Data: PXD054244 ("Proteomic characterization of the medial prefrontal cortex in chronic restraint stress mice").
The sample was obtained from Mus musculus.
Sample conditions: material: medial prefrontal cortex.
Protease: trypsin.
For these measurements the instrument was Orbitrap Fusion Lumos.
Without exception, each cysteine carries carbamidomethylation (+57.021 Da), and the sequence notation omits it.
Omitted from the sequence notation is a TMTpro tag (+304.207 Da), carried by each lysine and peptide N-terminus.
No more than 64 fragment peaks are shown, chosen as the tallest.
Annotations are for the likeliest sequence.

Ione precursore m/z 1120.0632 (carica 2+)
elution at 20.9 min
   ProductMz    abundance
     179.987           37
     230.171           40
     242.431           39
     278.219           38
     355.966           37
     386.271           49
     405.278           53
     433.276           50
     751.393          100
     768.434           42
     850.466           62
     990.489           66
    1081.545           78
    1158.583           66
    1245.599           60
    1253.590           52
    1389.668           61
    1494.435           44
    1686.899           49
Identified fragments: 405.278 a1; 433.276 b1; 751.393 b5; 850.466 b6; 990.489 y10; 1081.545 b9; 1158.583 y12; 1245.599 y13; 1389.668 y15
Peptide: QGSSSVSGSPAPSTSGTSTPR
ID confidence: high
Modifications: only the fixed ones
Chemical formula: C84[13C]7H152N26[15N]2O37
Error: +3.1 ppm
Backbone bonds with an ion: 6 of 20
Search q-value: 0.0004
Residues whose order the peaks leave open: G2-S5, S7-G8, P10-A11, P12-R21